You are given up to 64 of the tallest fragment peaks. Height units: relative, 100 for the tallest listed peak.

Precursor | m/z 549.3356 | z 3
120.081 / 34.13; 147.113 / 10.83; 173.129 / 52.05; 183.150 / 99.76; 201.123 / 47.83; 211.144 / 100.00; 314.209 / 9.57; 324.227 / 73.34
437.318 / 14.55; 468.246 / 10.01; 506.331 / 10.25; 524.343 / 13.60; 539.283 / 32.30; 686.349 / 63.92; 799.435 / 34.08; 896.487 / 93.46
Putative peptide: SIIPILIPLFASSFK
Estimated confidence: 0.99
Modified residues: none; Elemental formula: C82H132N16O19; Protein's organism: Streptococcus mutans; Neutral mass: 1644.985 Da; Residues the ladder does not order: S1-I2, P4-I5, S12-F14
Interpreted peaks: 147.113 [y(1)+], 468.246 [y(4)+], 539.283 [y(5)+], 686.349 [y(6)+], 799.435 [y(7)+], 896.487 [y(8)+], 201.123 [b(2)+], 314.209 [b(3)+], 524.343 [b(5)+], 506.331 [b(5)-H2O+], 173.129 [a(2)+], 183.150 [int. IP-CO], 211.144 [int. IP], 324.227 [int. IIP], 120.081 [imm(F)]

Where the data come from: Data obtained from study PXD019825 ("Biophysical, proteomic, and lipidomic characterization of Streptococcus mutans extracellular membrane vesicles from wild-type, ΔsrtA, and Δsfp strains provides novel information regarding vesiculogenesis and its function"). Sampled organism(s): Streptococcus mutans serotype C. Recorded for this sample: material: cytoplasmic membrane; medium: Terleckyj defined medium; genotype: srtA deletion. The protein sample was treated with trypsin for digestion. The instrument in this experiment was Q Exactive HF.